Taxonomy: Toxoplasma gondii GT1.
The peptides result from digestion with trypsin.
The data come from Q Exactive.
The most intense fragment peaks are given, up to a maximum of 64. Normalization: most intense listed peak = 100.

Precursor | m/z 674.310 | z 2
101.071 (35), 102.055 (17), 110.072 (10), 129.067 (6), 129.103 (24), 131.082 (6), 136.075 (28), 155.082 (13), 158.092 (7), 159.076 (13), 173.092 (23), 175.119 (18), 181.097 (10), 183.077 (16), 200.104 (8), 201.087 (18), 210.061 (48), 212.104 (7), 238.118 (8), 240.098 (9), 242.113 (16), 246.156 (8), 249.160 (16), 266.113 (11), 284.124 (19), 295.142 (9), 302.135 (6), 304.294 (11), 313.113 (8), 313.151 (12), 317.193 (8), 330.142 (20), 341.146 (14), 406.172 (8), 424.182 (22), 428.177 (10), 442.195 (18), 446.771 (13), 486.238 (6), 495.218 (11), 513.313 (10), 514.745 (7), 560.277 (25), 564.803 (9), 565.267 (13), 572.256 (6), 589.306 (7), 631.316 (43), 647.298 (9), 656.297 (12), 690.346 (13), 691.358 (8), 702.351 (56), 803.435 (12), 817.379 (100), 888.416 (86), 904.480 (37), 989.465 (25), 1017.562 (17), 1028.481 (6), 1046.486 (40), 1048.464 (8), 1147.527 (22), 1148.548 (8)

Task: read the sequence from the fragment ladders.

Precursor (2+) at m/z 674.310: neutral mass 1346.605 Da.

In the y series, reading runs from the C-terminus and begins at water plus a proton (19.018):
y1 175.119: +156.101 = R
y2 246.156: +71.037 = A
y3 317.193: +71.037 = A
y5 560.277: +243.084 = a gap that fits D + Q, or E + N, or G + W (order open)
y6 631.316: +71.039 = A
y7 702.351: +71.035 = A
y8 817.379: +115.028 = D
y9 888.416: +71.037 = A
y10 989.465: +101.049 = T
y11 1046.486: +57.021 = G
y12 1147.527: +101.041 = T
MH+ minus the last y ion: 200.09 = a gap that fits A + E (order open)

b series, read from the N-terminus, starting from a proton (1.007):
b2 201.087: +200.080 = a gap that fits A + E (order open)
b3 302.135: +101.048 = T

Partial sequence: <200.080>TGTADAA<243.084>AAR.

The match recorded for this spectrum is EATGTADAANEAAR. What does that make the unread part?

200.080 = EA (calculated 200.080)
243.084 = NE (calculated 243.086)
Peptide mass: 1346.606 Da (calculated).

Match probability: 0.99
Labelled peaks: 175.12 is y1, 246.16 is y2, 317.19 is y3, 560.28 is y5, 631.32 is y6, 702.35 is y7, 817.38 is y8, 888.42 is y9, 989.47 is y10, 1046.49 is y11, 1147.53 is y12, 201.09 is b2, 302.14 is b3, 158.09 is y1-NH3, 1028.48 is y11-H2O, 514.75 is y11-H2O 2+, 565.27 is y12-H2O 2+, 183.08 is b2-H2O, 284.12 is b3-H2O, 341.15 is b4-H2O, 442.20 is b5-H2O, 102.06 is a1, 173.09 is a2, 131.08 is TG-CO internal, 159.08 is TG internal